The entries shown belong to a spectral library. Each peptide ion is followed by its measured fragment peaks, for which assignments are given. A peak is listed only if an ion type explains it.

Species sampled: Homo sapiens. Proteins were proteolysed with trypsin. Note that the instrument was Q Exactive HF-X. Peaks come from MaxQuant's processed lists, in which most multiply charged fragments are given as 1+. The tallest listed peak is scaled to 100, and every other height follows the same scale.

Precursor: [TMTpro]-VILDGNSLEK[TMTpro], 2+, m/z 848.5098
(305.214 33) [intact tag],
(376.288 37) [a1],
(404.283 100) [b1],
(451.320 47) [y1],
(489.372 6) [a2],
(517.367 54) [b2],
(562.353 3) [y2-H2O],
(580.363 26) [y2],
(602.456 2) [a3],
(630.452 22) [b3],
(693.447 15) [y3],
(745.479 50) [b4],
(780.479 18) [y4],
(802.500 7) [b5],
(839.504 4) [parent-H2O++],
(888.545 3) [a6],
(894.524 6) [y5],
(916.545 14) [b6],
(934.515 2) [y6-NH3],
(951.544 46) [y6],
(975.583 3) [a7],
(985.563 6) [b7-H2O],
(1003.576 15) [b7],
(1048.557 2) [y7-H2O],
(1066.571 18) [y7],
(1088.660 2) [a8],
(1098.650 6) [b8-H2O],
(1116.660 8) [b8],
(1161.636 3) [y8-H2O],
(1179.656 18) [y8],
(1245.702 14) [b9],
(1292.740 18) [y9],
(1696.014 54) [parent]
Probability correct: 0.99

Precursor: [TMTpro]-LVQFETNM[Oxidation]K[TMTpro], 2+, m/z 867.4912
(305.214 47) [intact tag],
(390.304 37) [a1],
(418.299 100) [b1],
(451.321 43) [y1],
(489.374 9) [a2],
(517.368 59) [b2],
(534.358 21) [y2-CH4SO],
(598.356 8) [y2],
(617.431 6) [a3],
(645.427 45) [b3],
(648.402 17) [y3-CH4SO],
(749.449 21) [y4-CH4SO],
(764.499 12) [a4],
(792.497 10) [b4],
(878.489 13) [y5-CH4SO],
(921.538 12) [b5],
(1022.588 17) [b6],
(1025.559 19) [y6-CH4SO],
(1089.561 5) [y6],
(1136.628 20) [b7],
(1153.620 14) [y7-CH4SO],
(1252.686 12) [y8-CH4SO]
Probability correct: 0.99

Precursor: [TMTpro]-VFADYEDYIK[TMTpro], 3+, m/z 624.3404
(120.081 8) [imm(F)],
(136.076 100) [imm(Y)],
(187.071 1) [internal AD],
(227.066 3) [internal ED-H2O],
(245.077 2) [internal ED],
(251.103 11) [internal DY-CO],
(265.118 2) [internal YE-CO],
(279.098 3) [internal DY],
(293.113 4) [internal YE],
(305.214 8) [intact tag],
(334.139 2) [internal FAD],
(376.288 6) [a1],
(404.283 22) [b1],
(408.140 5) [internal DYE],
(451.320 56) [y1],
(523.357 1) [a2],
(551.352 13) [b2],
(564.405 25) [y2],
(594.393 1) [a3],
(622.389 10) [b3],
(727.469 5) [y3],
(737.416 59) [b4],
(842.496 4) [y4],
(872.484 2) [a5],
(900.480 9) [b5],
(1029.521 3) [b6],
(1144.550 22) [b7]
Probability correct: 0.99